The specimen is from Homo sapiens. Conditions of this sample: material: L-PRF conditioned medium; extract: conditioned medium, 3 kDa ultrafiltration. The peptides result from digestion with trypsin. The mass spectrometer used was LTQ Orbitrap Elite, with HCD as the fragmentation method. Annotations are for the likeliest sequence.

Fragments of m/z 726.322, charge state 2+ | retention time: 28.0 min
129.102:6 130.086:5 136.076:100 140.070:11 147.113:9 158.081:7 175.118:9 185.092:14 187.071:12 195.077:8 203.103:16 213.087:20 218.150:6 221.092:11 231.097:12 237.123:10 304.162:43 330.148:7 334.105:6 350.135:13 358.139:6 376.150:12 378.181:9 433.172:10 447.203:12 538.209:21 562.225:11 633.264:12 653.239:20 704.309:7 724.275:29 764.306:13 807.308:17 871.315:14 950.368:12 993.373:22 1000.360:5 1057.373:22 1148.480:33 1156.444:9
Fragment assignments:
* 175.118 = y1
* 304.162 = y2
* 1148.480 = b9
Proposed peptide: TRDNC[Carbamidomethyl]C[Carbamidomethyl]ILDER
Probability correct: 40%
Precursor neutral mass: 1450.629 Da